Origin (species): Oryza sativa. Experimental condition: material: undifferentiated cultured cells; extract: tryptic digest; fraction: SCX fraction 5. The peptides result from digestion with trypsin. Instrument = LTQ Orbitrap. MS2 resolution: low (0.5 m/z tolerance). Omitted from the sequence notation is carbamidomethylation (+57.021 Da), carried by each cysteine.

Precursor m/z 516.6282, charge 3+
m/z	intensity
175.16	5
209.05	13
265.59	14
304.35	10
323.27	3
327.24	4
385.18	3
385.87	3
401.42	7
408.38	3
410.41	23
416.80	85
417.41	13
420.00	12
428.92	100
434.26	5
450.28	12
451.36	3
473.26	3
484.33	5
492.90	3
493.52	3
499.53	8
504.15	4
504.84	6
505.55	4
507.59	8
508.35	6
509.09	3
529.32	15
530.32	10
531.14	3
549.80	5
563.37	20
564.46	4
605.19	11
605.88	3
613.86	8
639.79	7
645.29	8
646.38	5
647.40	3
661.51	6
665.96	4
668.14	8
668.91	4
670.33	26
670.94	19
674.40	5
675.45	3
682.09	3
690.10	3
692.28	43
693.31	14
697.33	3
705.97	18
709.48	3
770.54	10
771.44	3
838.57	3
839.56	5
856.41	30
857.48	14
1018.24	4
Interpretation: HALQLEPNDGGIKR (prob. 99%)
Modifications: none
Formula: C66H110N22O21
Calculated monoisotopic mass: 1546.8216 Da
Intensity explained: 53%
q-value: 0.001
Measured neutral mass: 1546.863 Da
Interpreted peaks: 175.16 (y1 +R), 473.26 (y4 +GIK), 530.32 (y5 +G), 265.59 (y5 2+), 645.29 (y6 +D), 856.41 (y8 +PN), 428.92 (y8 2+), 549.80 (y10 2+ +LE), 613.86 (y11 2+ +Q), 670.33 (y12 2+ +L), 705.97 (y13 2+ +A), 209.05 (b2 +HA), 450.28 (b4 +LQ), 563.37 (b5 +L), 692.28 (b6 +E), 674.40 (b6-H2O), 529.32 (b10-H2O 2+), 451.36 (b4 iso1), 531.14 (y5 iso1), 564.46 (b5 iso1), 693.31 (b6 iso1), 857.48 (y8 iso1)